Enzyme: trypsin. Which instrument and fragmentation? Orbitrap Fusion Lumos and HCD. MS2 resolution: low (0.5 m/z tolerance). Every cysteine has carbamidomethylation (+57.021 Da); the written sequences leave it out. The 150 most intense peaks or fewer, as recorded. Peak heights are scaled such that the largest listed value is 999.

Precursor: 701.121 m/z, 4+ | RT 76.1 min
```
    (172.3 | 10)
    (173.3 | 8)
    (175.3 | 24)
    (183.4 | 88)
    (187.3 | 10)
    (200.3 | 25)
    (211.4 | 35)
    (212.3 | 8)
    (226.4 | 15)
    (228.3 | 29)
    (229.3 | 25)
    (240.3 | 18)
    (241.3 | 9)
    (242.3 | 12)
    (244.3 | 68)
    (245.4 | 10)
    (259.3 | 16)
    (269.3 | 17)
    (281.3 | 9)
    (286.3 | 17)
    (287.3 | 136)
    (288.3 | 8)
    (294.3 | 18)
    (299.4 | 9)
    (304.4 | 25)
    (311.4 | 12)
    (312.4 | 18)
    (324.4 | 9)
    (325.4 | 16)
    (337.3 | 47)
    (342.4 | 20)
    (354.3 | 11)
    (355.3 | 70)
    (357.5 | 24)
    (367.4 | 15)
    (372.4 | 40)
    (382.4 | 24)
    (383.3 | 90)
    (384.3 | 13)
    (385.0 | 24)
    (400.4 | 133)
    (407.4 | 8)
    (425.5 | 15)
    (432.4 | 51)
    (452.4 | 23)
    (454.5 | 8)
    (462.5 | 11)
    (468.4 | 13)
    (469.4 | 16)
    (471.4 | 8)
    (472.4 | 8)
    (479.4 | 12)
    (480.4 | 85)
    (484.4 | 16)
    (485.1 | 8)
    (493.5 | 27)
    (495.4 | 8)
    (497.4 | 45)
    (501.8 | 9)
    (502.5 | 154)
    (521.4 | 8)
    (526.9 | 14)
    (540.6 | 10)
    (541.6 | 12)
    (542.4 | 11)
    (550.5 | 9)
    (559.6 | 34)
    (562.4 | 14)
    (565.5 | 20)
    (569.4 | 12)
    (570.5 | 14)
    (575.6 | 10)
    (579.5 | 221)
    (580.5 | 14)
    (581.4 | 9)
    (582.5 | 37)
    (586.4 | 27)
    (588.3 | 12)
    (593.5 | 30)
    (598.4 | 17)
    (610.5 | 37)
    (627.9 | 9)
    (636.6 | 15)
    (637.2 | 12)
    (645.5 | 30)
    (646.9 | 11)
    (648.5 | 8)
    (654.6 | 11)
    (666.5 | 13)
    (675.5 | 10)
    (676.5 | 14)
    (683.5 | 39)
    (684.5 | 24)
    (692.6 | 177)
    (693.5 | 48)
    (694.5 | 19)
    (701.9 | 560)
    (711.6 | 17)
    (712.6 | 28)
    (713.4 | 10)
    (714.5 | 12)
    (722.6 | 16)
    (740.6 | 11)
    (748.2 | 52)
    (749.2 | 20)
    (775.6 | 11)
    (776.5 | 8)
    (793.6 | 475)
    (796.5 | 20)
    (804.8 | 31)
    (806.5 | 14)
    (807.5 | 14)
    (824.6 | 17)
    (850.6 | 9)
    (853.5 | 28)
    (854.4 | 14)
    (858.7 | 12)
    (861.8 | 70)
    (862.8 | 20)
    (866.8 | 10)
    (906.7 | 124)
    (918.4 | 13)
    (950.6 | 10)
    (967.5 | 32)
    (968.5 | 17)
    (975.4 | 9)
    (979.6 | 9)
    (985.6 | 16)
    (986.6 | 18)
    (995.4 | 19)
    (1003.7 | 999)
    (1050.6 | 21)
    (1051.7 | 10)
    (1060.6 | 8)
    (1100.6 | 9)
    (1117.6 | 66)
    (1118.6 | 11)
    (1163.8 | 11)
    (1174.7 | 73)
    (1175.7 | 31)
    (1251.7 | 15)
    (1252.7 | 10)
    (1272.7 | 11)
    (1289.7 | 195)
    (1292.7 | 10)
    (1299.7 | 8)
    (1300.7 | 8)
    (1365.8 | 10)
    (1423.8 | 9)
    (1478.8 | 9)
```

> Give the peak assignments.
244.3 y2 | 1050.6 y9 | 582.5 y10(2+) | 712.6 y12(2+) | 748.2 y13(2+) | 1003.7 y18(2+) | 228.3 b2 | 586.4 b5 | 683.5 b6 | 796.5 b7 | 853.5 b8 | 967.5 b9 | 1289.7 b12-H2O | 645.5 b12-H2O(2+) | 854.4 b8 iso1 | 968.5 b9 iso1 | 1051.7 y9 iso1

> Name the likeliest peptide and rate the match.
LNKDDPIGNINLAMEIAEKHLDIPK [probable, 90%]